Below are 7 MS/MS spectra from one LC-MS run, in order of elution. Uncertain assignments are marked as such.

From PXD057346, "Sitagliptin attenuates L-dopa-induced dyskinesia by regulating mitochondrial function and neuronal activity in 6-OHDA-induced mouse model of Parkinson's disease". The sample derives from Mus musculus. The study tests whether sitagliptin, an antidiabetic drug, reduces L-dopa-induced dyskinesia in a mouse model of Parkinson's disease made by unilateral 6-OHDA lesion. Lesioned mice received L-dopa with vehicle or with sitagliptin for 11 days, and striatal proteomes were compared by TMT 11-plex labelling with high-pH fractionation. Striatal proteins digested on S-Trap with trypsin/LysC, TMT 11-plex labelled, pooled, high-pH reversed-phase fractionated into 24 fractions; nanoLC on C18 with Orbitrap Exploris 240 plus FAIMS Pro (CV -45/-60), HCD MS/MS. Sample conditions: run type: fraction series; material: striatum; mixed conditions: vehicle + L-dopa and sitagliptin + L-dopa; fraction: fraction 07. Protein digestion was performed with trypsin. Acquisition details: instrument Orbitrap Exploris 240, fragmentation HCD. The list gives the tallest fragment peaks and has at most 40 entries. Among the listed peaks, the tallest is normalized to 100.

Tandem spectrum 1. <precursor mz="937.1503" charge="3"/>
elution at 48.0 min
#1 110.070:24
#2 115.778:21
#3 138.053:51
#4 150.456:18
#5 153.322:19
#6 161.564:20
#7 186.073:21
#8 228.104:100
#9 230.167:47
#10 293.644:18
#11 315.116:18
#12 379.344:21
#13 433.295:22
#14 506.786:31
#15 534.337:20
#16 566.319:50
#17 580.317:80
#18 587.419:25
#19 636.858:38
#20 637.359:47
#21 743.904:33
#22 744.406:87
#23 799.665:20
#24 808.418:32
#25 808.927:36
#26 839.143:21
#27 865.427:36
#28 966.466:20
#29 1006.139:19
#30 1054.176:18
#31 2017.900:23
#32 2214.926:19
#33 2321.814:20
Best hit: (+229.16)-K(+229.16)HGC(+57.02)AFLVDEVQTGGGC(+57.02)TGK(+229.16) picked at isotope +1
Probability: 90%
Intensity explained: 47%
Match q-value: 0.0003
Order not shown by the fragments: H2-A5, V8-D9, E10-Q12, G14-C17, G19-K20
Fragment annotation: 433.30 (y2); 534.34 (y3); 865.43 (y7); 966.47 (y8); 587.42 (b1); 506.79 (b5²⁺); 580.32 (b6²⁺); 636.86 (b7²⁺); 743.90 (b9²⁺); 110.07 (H immonium); 230.17 (whole tag); 637.36 (b7²⁺ isotope); 744.41 (b9²⁺ isotope)

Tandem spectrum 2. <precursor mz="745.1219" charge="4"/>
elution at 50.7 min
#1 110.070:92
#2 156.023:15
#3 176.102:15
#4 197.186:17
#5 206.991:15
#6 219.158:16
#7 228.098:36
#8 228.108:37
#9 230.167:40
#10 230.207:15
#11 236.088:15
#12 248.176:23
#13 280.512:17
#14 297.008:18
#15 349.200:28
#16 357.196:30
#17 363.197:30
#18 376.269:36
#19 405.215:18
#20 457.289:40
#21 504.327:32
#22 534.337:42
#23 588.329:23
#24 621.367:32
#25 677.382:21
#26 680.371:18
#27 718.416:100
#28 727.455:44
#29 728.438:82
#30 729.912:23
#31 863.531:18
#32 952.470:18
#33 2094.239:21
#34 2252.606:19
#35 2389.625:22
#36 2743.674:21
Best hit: (+229.16)-LNMHM(+15.99)NVQN(+0.98)GK(+229.16)WESDPSGTK(+229.16)
Probability: 70%
Competing matches: (+229.16)-LNMHM(+15.99)N(+0.98)VQNGK(+229.16)WESDPSGTK(+229.16) [15%]; other [15%]
Fragment annotation for the first candidate: 376.27 (y1); 534.34 (y3); 621.37 (y4); 718.42 (y5); 457.29 (b2); 588.33 (b3); 363.20 (b4²⁺); 110.07 (H immonium); 230.17 (whole tag)

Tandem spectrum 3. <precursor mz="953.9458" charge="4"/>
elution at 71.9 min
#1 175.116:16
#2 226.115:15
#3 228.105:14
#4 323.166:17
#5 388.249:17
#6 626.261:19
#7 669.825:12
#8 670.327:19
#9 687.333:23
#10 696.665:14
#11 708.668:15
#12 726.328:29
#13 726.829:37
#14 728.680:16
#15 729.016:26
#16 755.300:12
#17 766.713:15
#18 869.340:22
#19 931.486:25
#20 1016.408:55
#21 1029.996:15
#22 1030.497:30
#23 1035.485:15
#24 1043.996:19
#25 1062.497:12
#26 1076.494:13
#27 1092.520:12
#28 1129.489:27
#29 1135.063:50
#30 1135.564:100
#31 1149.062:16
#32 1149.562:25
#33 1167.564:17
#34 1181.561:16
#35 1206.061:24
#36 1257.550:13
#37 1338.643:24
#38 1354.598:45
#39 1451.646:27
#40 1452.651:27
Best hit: (+229.16)-WM(+15.99)REN(+0.98)VPEDSRPSTGYPLPPQIFNEC(+57.02)QYR
Probability: 70%
Competing matches: (+229.16)-WM(+15.99)RENVPEDSRPSTGYPLPPQIFNEC(+57.02)QYR picked at isotope +1 [15%]; other [15%]
The extra dalton could be deamidation or an isotope peak.
Fragment annotation for the first candidate: 175.12 (y1); 626.26 (y4); 755.30 (y5); 869.34 (y6); 1016.41 (y7); 1129.49 (y8); 1257.55 (y9); 1354.60 (y10); 1451.65 (y11); 726.33 (y11²⁺); 1035.49 (y17²⁺); 1062.50 (b6); 1076.49 (b16²⁺); 1181.56 (b18²⁺); 388.25 (a1); 323.17 (internal PPQ); 726.83 (y11²⁺ isotope); 1452.65 (y11 isotope)

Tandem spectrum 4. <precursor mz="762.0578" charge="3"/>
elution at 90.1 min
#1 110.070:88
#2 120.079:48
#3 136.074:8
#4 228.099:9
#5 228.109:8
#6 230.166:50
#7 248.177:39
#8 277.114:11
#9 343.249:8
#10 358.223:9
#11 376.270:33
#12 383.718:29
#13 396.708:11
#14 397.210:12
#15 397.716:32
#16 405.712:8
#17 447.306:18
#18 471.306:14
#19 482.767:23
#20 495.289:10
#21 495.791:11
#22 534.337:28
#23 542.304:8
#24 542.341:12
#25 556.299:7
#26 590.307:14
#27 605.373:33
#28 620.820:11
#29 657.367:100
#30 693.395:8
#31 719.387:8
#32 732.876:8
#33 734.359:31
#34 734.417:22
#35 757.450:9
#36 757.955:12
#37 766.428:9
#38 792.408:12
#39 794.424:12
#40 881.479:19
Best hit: no confident match

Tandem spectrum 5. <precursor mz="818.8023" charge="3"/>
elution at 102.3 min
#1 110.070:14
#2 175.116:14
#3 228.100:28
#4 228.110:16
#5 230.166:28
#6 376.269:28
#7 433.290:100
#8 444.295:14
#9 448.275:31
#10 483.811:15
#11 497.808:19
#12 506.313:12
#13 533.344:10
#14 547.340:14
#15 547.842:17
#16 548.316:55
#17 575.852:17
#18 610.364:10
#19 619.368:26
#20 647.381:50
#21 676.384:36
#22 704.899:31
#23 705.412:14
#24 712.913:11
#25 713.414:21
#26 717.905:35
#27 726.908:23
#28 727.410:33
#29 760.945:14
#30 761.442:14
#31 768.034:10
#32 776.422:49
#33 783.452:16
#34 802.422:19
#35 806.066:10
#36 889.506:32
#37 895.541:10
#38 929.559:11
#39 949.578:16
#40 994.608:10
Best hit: (+229.16)-DRLPLAVVGSNTIIEVN(+0.98)GK(+229.16)
Probability: 99%
Intensity explained: 69%
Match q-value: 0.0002
Order not shown by the fragments: D1-A6
Fragment annotation: 376.27 (y1); 433.29 (y2); 548.32 (y3); 647.38 (y4); 776.42 (y5); 889.51 (y6); 895.54 (b6); 448.28 (b6²⁺); 994.61 (b7); 497.81 (b7²⁺); 547.34 (b8²⁺); 575.85 (b9²⁺); 619.37 (b10²⁺); 676.38 (b11²⁺); 726.91 (b12²⁺); 783.45 (b13²⁺); 610.36 (b10-H2O²⁺); 717.91 (b12-H2O²⁺); 230.17 (whole tag); 547.84 (b8²⁺ isotope); 727.41 (b12²⁺ isotope)

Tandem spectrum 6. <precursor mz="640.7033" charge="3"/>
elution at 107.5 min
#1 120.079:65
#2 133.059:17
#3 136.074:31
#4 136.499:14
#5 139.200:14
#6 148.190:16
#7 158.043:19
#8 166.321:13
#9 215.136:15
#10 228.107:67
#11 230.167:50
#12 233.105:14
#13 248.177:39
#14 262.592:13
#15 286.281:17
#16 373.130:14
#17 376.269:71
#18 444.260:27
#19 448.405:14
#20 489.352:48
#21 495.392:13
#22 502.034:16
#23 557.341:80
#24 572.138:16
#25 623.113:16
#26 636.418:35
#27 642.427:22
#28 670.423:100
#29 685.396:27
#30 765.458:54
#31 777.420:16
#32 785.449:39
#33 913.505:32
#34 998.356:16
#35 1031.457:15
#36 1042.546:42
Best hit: (+229.16)-VDLLN(+0.98)QEIEFLK(+229.16)
Probability: 90%
Intensity explained: 61%
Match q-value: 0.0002
Order not shown by the fragments: V1-D2
Fragment annotation: 376.27 (y1); 489.35 (y2); 636.42 (y3); 765.46 (y4); 444.26 (b2); 557.34 (b3); 670.42 (b4); 785.45 (b5); 913.51 (b6); 1042.55 (b7); 642.43 (a4); 373.13 (internal N(+0.98)QE); 120.08 (F immonium); 230.17 (whole tag)

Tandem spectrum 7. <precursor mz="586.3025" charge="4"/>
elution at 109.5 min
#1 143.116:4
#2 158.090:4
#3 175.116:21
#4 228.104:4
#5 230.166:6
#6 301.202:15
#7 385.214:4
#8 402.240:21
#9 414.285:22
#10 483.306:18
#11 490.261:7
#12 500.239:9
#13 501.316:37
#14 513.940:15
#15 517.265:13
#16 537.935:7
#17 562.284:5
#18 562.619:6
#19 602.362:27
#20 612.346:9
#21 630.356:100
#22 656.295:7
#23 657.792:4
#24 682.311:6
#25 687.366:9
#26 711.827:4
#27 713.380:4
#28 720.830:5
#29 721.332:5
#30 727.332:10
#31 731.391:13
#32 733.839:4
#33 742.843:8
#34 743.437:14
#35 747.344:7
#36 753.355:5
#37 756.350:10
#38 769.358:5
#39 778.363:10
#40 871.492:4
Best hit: (+229.16)-ALSEIAGITLPYDTLDQVR with a calcium ion in place of two protons (+37.947 Da) (unlocalised)
Probability: 90%
Fragment annotation: 175.12 (y1); 402.24 (y3); 517.27 (y4); 731.39 (y6); 301.20 (b1); 414.29 (b2); 501.32 (b3); 630.36 (b4); 743.44 (b5); 871.49 (b7); 158.09 (y1-NH3); 385.21 (y3-NH3); 500.24 (y4-NH3); 713.38 (y6-H2O); 756.35 (y13-NH3²⁺); 483.31 (b3-H2O); 612.35 (b4-H2O); 602.36 (a4); 230.17 (whole tag)